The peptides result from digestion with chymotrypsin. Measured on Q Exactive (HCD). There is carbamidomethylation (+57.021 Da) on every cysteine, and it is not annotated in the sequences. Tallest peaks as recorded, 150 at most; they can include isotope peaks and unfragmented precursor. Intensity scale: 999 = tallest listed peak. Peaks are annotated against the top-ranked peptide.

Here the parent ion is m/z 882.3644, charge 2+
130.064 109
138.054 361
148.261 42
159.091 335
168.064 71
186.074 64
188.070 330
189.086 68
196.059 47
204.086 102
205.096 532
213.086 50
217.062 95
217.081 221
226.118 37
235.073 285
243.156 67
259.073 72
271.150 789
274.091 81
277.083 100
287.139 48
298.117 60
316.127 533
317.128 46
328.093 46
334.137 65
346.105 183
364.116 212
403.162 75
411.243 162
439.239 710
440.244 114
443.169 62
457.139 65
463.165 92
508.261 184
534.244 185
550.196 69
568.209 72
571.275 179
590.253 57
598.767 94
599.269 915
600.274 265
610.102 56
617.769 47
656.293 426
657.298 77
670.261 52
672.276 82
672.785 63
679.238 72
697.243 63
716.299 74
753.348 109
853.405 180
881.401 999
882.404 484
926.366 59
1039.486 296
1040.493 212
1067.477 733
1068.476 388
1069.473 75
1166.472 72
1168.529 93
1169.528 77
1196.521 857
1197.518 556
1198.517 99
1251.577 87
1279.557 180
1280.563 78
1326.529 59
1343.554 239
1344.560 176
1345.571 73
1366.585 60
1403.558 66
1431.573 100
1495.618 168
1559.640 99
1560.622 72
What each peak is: 205.10 = y1 | 334.14 = y2 | 568.21 = y4 | 697.24 = y5 | 271.15 = b2 | 439.24 = b4 | 599.27 = b5 | 656.29 = b6 | 753.35 = b7 | 1067.48 = b9 | 534.24 = b9++ | 1196.52 = b10 | 598.77 = b10++ | 1343.55 = b11 | 672.28 = b11++ | 1559.64 = b13 | 316.13 = y2-H2O | 403.16 = y3-H2O | 550.20 = y4-H2O | 679.24 = y5-H2O | 590.25 = b10-NH3++ | 1279.56 = b11-CH4SO | 1326.53 = b11-NH3 | 1366.59 = b12-CH4SO | 243.16 = a2 | 411.24 = a4 | 571.28 = a5 | 1039.49 = a9 | 1168.53 = a10 | 189.09 = SE-CO internal | 217.06 = M(ox)S-H2O internal | 217.08 = SE internal | 226.12 = PQ internal | 235.07 = M(ox)S internal | 259.07 = EM(ox)-H2O internal | 277.08 = EM(ox) internal | 346.11 = EM(ox)S-H2O internal | 364.12 = EM(ox)S internal | 443.17 = NPAC internal | 463.17 = WEM(ox) internal | 159.09 = imm(W) | 317.13 = y2-H2O isotope | 440.24 = b4 isotope | 600.27 = b5 isotope | 657.30 = b6 isotope | 1040.49 = a9 isotope | 1068.48 = b9 isotope | 1069.47 = b9 2nd isotope | 1169.53 = a10 isotope | 1197.52 = b10 isotope | 1198.52 = b10 2nd isotope | 1280.56 = b11-CH4SO isotope | 1344.56 = b11 isotope | 1345.57 = b11 2nd isotope
Suggested sequence: RNPACGPQWEM(ox)SEW
Match confidence: 99%
Close rivals: none
Modified residues: oxidation on M11 | Molecular formula: C75H106N22O24S2 | Mass error: -2.8 ppm | Share of listed intensity explained: 74% | Bonds covered: 10 of 13 | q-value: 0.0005 | Organism: Mus musculus | Order not shown by the fragments: R1-N2, P3-A4, Q8-W9